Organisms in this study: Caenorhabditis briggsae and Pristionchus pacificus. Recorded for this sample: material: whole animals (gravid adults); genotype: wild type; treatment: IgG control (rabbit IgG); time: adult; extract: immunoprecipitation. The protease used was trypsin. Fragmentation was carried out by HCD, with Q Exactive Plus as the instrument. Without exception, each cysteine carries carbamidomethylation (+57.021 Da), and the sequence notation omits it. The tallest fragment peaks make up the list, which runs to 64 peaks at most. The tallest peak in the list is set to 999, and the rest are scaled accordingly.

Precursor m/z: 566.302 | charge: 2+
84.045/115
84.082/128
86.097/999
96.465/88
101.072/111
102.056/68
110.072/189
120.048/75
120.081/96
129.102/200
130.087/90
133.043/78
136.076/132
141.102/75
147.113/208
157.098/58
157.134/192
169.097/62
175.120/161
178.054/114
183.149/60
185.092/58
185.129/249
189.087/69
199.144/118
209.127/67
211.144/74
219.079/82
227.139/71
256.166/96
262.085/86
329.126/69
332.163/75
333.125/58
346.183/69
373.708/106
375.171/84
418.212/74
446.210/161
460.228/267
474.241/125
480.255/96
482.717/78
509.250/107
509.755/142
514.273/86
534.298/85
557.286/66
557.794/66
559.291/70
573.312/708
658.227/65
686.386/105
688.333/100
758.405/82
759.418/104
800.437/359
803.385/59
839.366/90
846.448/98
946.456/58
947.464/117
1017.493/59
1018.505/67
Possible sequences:
1. IAM(+15.99)NILNNGR | secure
Mods: oxidation on M3; Calculated monoisotopic mass: 1130.5866 Da; Source protein: Very long-chain specific acyl-CoA dehydrogenase, mitochondrial (WBGene00097366, A0A2A6CW73); Organism: Pristionchus pacificus; Precursor neutral mass: 1130.589 Da
Fragment assignments: y_1 at 175.120 | y_3 at 346.183 | y_4 at 460.228 | y_5 at 573.312 | y_6 at 686.386 | y_7 at 800.437 | y_8 at 947.464 | y_8++ at 474.241 | y_9 at 1018.505 | y_9++ at 509.755 | b_2 at 185.129 | b_3 at 332.163 | b_4 at 446.210 | b_5 at 559.291 | a_2 at 157.134 | a_4 at 418.212 | p-CH4SO++ at 534.298 | p-H2O++ at 557.286 | p-NH3++ at 557.794 | internal AM(+15.99) at 219.079 | internal M(+15.99)N at 262.085 | internal AM(+15.99)N at 333.125 | internal M(+15.99)NI at 375.171 | imm(L/I) at 86.097